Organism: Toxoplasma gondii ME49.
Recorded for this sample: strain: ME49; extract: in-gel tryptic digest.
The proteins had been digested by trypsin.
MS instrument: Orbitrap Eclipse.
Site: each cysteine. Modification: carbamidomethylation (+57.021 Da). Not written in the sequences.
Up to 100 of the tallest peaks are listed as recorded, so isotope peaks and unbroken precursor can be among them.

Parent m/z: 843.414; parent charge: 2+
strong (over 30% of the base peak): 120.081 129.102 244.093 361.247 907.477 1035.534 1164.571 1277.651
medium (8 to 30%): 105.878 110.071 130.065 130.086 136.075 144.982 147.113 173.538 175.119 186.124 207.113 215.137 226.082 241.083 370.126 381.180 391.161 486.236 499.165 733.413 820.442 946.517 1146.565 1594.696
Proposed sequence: SSSFLEGASSSEGVTLK
Conf.: 0.99
Monoisotopic mass: 1684.8156 Da
Explained intensity: 68%
Bond coverage: 8 of 16
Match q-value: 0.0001
Source protein: GPI inositol-deacylase (TGME49_310350, S8G3I4)
Taxon: Toxoplasma gondii
Order not shown by the fragments: S1-F4, G7-A8, S11-V14, T15-L16
Marked peaks: y(11) at 1035.534 | y(12) at 1164.571 | y(9) at 907.477 | y(1)-H2O at 129.102 | Imm-F at 120.081 | y(13) at 1277.651 | b(3)-H2O at 244.093 | y(3) at 361.247 | y(1) at 147.113 | y(12)-H2O at 1146.565 | y(8) at 820.442 | b(4)-H2O at 391.161 | y(7) at 733.413 | int(TL) at 215.137 | y(1)-NH3 at 130.086